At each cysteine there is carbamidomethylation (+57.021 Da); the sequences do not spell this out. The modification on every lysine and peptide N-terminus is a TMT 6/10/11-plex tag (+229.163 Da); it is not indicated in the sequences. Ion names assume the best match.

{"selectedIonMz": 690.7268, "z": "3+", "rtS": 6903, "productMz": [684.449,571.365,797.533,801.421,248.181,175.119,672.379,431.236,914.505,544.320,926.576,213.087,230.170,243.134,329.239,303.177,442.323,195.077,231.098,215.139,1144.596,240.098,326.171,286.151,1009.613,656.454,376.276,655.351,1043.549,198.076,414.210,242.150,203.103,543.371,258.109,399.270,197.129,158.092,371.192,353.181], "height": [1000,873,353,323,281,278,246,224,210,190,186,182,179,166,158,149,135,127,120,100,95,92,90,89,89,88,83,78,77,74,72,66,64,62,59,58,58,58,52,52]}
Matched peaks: y1-NH3+ at 158.092; y1+ at 175.119; ET-CO internal at 203.103; ET-H2O internal at 213.087; LE-CO internal at 215.139; intact tag at 230.170; ET internal at 231.098; EQ-H2O internal at 240.098; QL internal at 242.150; LE internal at 243.134; EQ internal at 258.109; y2-NH3+ at 286.151; y2+ at 303.177; b1+ at 329.239; LEQ-H2O internal at 353.181; LEQ internal at 371.192; y3-NH3+ at 414.210; y3+ at 431.236; b2+ at 442.323; a3+ at 543.371; y4+ at 544.320; b3+ at 571.365; y5-NH3+ at 655.351; a4+ at 656.454; y5+ at 672.379; b4+ at 684.449; b5+ at 797.533; y6+ at 801.421; y7+ at 914.505; b6+ at 926.576; b7-H2O+ at 1009.613; y8+ at 1043.549; y9+ at 1144.596
Candidate: VLEIIETELEQLQQR
Estimated probability: 0.99
Modified residues: only the fixed ones
Formula: C88[13C]4H157N22[15N]O30
Mass error: +0.7 ppm
Protein's organism: Synechococcus elongatus
Measured neutral mass: 2069.159 Da

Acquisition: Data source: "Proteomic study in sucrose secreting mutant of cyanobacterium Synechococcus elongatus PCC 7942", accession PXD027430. Sample organism: Synechococcus elongatus PCC 7942 = FACHB-805. The peptides come from proteins digested with trypsin. MS/MS acquired on Q Exactive HF.